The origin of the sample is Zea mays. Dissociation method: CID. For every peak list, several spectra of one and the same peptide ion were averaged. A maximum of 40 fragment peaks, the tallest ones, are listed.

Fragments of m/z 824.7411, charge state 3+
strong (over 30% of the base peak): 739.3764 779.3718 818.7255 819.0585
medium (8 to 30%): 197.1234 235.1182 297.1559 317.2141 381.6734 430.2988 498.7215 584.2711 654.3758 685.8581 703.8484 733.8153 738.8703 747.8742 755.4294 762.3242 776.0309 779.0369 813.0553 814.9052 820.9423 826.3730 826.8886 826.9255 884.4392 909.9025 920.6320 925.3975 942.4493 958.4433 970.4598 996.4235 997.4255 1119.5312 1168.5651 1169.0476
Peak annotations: {"317.2141": "y3 +AVK", "430.2988": "y4 +I", "654.3758": "y6 +SH", "755.4294": "y7 +T", "584.2711": "y10 2+ +DC[Carbamidomethyl]H", "738.8703": "y13 2+ +PVL", "884.4392": "y16 2+ +GYA", "970.4598": "y18 2+ +GN[Deamidated]", "1119.5312": "y21 2+ +GQI", "779.0369": "y22 3+ +P", "235.1182": "b2 +HP", "762.3242": "b8", "381.6734": "b8 2+", "925.3975": "b9 +Y", "996.4235": "b10 +A", "498.7215": "b10 2+", "909.9025": "b17 2+", "818.7255": "parent-H2O 3+", "819.0585": "parent-NH3 3+", "197.1234": "int. PV", "779.3718": "y22 3+ M+1", "997.4255": "b10 M+1"}
ID: HPGQIGN[Deamidated]GYAPVLDC[Carbamidomethyl]HTSHIAVK
Confidence: highly likely
Chemical formula: C108H166N32O33S; Calculated monoisotopic mass: 2471.2016 Da; Explained intensity: 66%; Protein: Elongation factor 1-alpha (EF1A, Q41803); Location: 337-359; Organism: Zea mays